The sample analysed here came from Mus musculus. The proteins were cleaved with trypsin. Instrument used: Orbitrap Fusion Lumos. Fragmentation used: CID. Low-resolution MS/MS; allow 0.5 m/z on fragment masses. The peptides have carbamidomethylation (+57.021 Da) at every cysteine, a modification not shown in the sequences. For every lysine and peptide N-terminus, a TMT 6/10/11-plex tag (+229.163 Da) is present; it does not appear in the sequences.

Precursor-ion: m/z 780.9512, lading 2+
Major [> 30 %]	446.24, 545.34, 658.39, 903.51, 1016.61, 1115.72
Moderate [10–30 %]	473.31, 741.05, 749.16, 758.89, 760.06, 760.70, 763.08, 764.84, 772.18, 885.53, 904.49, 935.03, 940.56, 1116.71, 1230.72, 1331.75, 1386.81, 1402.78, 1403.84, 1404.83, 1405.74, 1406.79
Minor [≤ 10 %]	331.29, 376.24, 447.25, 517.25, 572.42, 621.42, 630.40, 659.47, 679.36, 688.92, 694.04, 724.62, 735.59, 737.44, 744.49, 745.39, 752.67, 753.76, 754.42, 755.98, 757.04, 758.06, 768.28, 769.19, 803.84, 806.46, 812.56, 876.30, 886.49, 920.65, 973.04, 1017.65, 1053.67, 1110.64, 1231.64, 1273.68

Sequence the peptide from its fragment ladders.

The precursor at m/z 780.9512 with charge 2+ has a neutral mass of 1559.888 Da.

y series, reading in from the C-terminus, initial value water plus a proton (19.018):
y 621.42: +602.40 = an open gap
y 806.46: +185.04 = a gap that may be A + N, or G + Q (this step gives no order)
y 903.51: +97.05 = P
y 1016.61: +113.10 = L/I
y 1115.72: +99.11 = V
y 1230.72: +115.00 = D
Interval from the last y ion to the full peptide (MH+): 330.18 = T with the terminal +229.16

b series | from N-terminus | start H+ (1.007):
b1 331.29: +330.28 = T with the terminal +229.16
b2 446.24: +114.95 = D
b3 545.34: +99.10 = V
b4 658.39: +113.05 = L/I
b6 812.56: +154.17 = a gap that may be G + P (this step gives no order)
b7 940.56: +128.00 = Q
b8 1053.67: +113.11 = L/I
b9 1110.64: +56.97 = G
b10 1273.68: +163.04 = Y
b11 1386.81: +113.13 = L/I
Remainder from the last b ion to MH+ minus water: 156.07 = R

Joining the ladders at b 812.56 and y 806.46: 57.12 = G

It matches TDVLPGQLGYLR, which is 1559.887 Da by calculation. These steps cannot tell L from I.

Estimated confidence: 0.99
Fragment matches: 331.29 -> b1; 446.24 -> b2; 447.25 -> b2 M+1; 517.25 -> a3; 545.34 -> b3; 621.42 -> y5; 630.40 -> a4; 658.39 -> b4; 659.47 -> b4 M+1; 737.44 -> b5-H2O; 772.18 -> precursor-H2O 2+; 806.46 -> y7; 812.56 -> b6; 885.53 -> y8-H2O; 903.51 -> y8; 904.49 -> y8 M+1; 940.56 -> b7; 1016.61 -> y9; 1017.65 -> y9 M+1; 1053.67 -> b8; 1110.64 -> b9; 1115.72 -> y10; 1116.71 -> y10 M+1; 1230.72 -> y11; 1231.64 -> y11 M+1; 1273.68 -> b10; 1386.81 -> b11